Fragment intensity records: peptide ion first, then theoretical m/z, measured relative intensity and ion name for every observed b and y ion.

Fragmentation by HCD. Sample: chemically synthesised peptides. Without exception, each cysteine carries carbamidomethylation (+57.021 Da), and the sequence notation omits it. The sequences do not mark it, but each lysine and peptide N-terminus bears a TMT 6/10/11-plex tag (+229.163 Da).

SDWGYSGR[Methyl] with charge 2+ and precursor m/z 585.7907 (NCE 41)
189.1346(77) "y1",
246.1561(13) "y2",
317.2022(22) "b1",
333.1881(10) "y3",
432.2292(100) "b2",
496.2514(5) "y4",
553.2729(15) "y5",
618.3085(11) "b3",
675.3300(45) "b4",
739.3522(57) "y6",
838.3933(14) "b5",
854.3792(5) "y7",
925.4253(5) "b6",
982.4468(3) "b7"

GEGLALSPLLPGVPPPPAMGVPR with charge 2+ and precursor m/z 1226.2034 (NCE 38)
175.1190(2) "y1",
272.1717(11) "y2",
287.1917(5) "b1",
371.2401(2) "y3",
416.2343(18) "b2",
428.2616(5) "y4",
473.2557(22) "b3",
586.3398(52) "b4",
657.3769(93) "b5",
727.3920(6) "y7",
770.4610(67) "b6",
824.4447(12) "y8",
857.4930(71) "b7",
921.4975(16) "y9",
954.5458(4) "b8",
1018.5502(100) "y10",
1067.6299(31) "b9",
1117.6187(4) "y11",
1174.6401(6) "y12",
1180.7139(28) "b10",
1271.6929(79) "y13",
1334.7881(5) "b12",
1384.7770(9) "y14",
1433.8566(6) "b13",
1497.8610(3) "y15",
1594.9138(24) "y16",
1681.9458(10) "y17",
1795.0299(3) "y18",
1866.0670(2) "y19"

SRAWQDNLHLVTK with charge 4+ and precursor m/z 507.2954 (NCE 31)
376.2757(16) "y1",
413.7710(4) "y5^2+",
429.7428(1) "b5^2+",
446.5686(52) "b9^3+",
470.3131(2) "y6^2+",
477.3234(70) "y2",
484.2633(19) "b10^3+",
487.2563(13) "b6^2+",
517.2861(6) "b11^3+",
544.2778(36) "b7^2+",
576.3918(64) "y3",
584.8480(1) "y8^2+",
600.8198(100) "b8^2+",
648.8773(1) "y9^2+",
669.3492(44) "b9^2+",
689.4759(25) "y4",
725.8913(3) "b10^2+",
775.4255(1) "b11^2+",
1087.5482(3) "b7",
1200.6323(5) "b8"

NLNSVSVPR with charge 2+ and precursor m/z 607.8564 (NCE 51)
175.1190(64) "y1",
272.1717(58) "y2",
344.2131(100) "b1",
371.2401(7) "y3",
457.2972(52) "b2",
458.2722(9) "y4",
557.3406(4) "y5",
571.3401(78) "b3",
644.3726(6) "y6",
658.3721(67) "b4",
757.4406(13) "b5",
758.4155(6) "y7",
844.4726(6) "b6",
871.4996(2) "y8"

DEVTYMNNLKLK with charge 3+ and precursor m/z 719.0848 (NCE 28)
345.1971(64) "b1",
376.2757(100) "y1",
423.8125(36) "y3^2+",
474.2397(64) "b2",
480.3545(45) "y4^2+",
489.3598(64) "y2",
537.3760(36) "y5^2+",
573.3082(36) "b3",
594.3975(36) "y6^2+",
659.9177(36) "y7^2+",
674.3558(45) "b4",
741.4493(36) "y8^2+",
791.9732(64) "y9^2+",
833.9474(100) "b10^2+",
837.4192(27) "b5",
841.5074(73) "y10^2+",
846.6177(45) "y3",
890.4894(55) "b11^2+",
906.0287(36) "y11^2+",
968.4597(18) "b6"

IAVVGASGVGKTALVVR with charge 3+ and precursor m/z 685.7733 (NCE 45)
175.1190(62) "y1",
187.1315(4) "y3^2+",
274.1874(8) "y2",
343.2543(67) "b1",
373.2558(7) "y3",
414.2914(100) "b2",
486.3398(7) "y4",
508.3449(1) "y7^2+",
513.3598(74) "b3",
536.8557(6) "y8^2+",
557.3770(10) "y5",
586.3898(2) "y9^2+",
612.4282(29) "b4",
614.9006(4) "y10^2+",
658.4246(19) "y6",
669.4497(34) "b5",
693.9351(2) "y12^2+",
699.4477(8) "b11^2+",
722.4459(10) "y13^2+",
740.4868(15) "b6",
749.9715(10) "b12^2+",
771.9801(13) "y14^2+",
785.4901(10) "b13^2+",
821.5143(4) "y15^2+",
827.5188(9) "b7",
842.0321(3) "b14^2+",
857.0328(6) "y16^2+",
884.5403(12) "b8",
941.1005(1) "b16^2+",
983.6087(6) "b9",
1015.6826(4) "y7",
1040.6301(3) "b10",
1072.7040(16) "y8",
1228.7938(8) "y10",
1315.8259(11) "y11",
1386.8630(11) "y12",
1443.8845(22) "y13",
1498.9358(2) "b12",
1542.9529(12) "y14",
1642.0214(2) "y15",
1713.0585(2) "y16"

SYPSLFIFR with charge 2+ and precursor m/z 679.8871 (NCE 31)
175.1190(64) "y1",
317.2022(46) "b1",
322.1874(6) "y2",
435.2714(6) "y3",
480.2656(48) "b2",
582.3398(6) "y4",
664.3503(18) "b4",
777.4344(78) "b5",
782.4559(5) "y6",
879.5087(97) "y7",
924.5028(100) "b6",
1037.5869(51) "b7",
1042.5720(39) "y8",
1184.6553(31) "b8"

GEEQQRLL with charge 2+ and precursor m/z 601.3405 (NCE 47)
132.1019(7) "y1",
245.1860(9) "y2",
287.1917(25) "b1",
401.2871(11) "y3",
416.2343(72) "b2",
479.2512(12) "b6^2+",
529.3456(8) "y4",
545.2769(100) "b3",
657.4042(14) "y5",
673.3354(56) "b4",
786.4468(11) "y6",
801.3940(24) "b5"